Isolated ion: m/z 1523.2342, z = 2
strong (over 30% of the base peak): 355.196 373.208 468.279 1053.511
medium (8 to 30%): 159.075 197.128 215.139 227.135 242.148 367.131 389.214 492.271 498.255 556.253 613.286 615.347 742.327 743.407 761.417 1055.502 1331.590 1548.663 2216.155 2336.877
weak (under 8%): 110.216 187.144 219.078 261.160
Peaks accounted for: 498.255 -> y4, 613.286 -> y5 +D, 742.327 -> y6 +E, 1053.511 -> y9 +PTI, 1331.590 -> y11 +YD, 159.075 -> b2 +SA, 373.208 -> b4 +LT, 761.417 -> b7 +IQF, 355.196 -> b4-H2O, 468.279 -> b5-H2O, 743.407 -> b7-H2O, 187.144 -> int LT-CO, 197.128 -> int LT-H2O, 215.139 -> int LT, 242.148 -> int IQ, 261.160 -> int FI
Candidate: SALTIQFIQSYFVTDYDPTIEDSYTK
Assignment confidence: probable
Modified residues: none; Calculated monoisotopic mass: 3044.4543 Da; Error: -0.1 ppm; Intensity explained: 77%; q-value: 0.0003; Source protein: Ras-related protein R-Ras2 (RRAS2, P62070); Taxon: Homo sapiens; Precursor neutral mass: 3044.454 Da; Residues the ladder does not order: S1-A2, L3-T4, I5-F7, I8-D15, Y16-D17, P18-I20, S23-K26

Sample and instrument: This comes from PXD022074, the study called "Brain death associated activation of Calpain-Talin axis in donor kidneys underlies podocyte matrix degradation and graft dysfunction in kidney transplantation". Sample species: Homo sapiens. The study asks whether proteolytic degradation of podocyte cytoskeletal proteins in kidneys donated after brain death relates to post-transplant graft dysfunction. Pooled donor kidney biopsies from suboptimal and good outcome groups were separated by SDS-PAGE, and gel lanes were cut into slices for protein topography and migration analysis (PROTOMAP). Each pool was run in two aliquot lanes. The sample: run type: fraction series; material: kidney cortex biopsy, pooled; fraction: gel slice 19. Protein cleavage by trypsin. Run on Q Exactive HF.